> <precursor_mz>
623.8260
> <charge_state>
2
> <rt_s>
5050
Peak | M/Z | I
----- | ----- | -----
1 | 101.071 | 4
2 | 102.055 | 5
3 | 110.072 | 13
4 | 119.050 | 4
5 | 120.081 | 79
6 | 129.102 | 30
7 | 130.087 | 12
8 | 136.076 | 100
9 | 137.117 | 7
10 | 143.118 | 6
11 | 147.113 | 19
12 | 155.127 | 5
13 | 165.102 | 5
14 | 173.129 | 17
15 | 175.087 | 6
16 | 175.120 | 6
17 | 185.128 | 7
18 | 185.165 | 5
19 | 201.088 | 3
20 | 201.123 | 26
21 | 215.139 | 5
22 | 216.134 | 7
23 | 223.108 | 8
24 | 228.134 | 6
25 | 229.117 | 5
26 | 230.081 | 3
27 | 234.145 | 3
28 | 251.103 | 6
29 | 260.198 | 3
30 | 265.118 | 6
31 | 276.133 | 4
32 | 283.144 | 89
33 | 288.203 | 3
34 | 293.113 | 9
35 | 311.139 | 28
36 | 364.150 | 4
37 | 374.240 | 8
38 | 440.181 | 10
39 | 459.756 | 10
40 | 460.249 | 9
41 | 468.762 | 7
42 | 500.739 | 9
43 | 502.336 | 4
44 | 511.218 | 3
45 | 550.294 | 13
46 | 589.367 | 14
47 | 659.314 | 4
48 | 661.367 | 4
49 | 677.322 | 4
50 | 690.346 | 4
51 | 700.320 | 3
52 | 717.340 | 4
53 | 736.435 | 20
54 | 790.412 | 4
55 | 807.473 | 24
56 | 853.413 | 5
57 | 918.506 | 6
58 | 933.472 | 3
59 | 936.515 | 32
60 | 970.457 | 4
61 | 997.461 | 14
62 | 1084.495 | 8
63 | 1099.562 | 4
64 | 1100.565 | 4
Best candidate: FYEAFSKNLK
Confidence: 0.99
Elemental formula: C60H87N13O16 | Calculated monoisotopic mass: 1245.6394 Da | Precursor error: -1.5 ppm | Backbone bonds with an ion: 9 of 9 | From protein: Heat shock protein HSP 90-beta (HSP90AB1, P08238) | Location: 429-438 | Observed mass: 1245.637 Da | Residues the ladder does not order: none
Identified fragments: 136.076 -> imm Y, 283.144 -> a2, 120.081 -> imm F, 936.515 -> y8, 129.102 -> y1-H2O, 311.139 -> b2, 807.473 -> y7, 736.435 -> y6, 147.113 -> y1, 589.367 -> y5, 550.294 -> y9++, 130.087 -> y1-NH3, 440.181 -> b3, 459.756 -> y8-H2O++, 460.249 -> y8-NH3++, 293.113 -> int. YE, 374.240 -> y3, 468.762 -> y8++, 216.134 -> int. SK, 265.118 -> int. YE-CO, 918.506 -> y8-H2O, 228.134 -> int. NL, 102.055 -> imm E, 502.336 -> y4, 364.150 -> int. YEA, 260.198 -> y2, 201.088 -> int. EA, 511.218 -> b4

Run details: Organism of origin: Homo sapiens. Conditions of this sample: material: prostate tissue, FFPE radical prostatectomy; method: Super-SILAC spike-in standard, Q Exactive; extract: whole cell protein extract, FASP digest, SAX fractionation. The proteins had been digested by trypsin. Frag. method: HCD.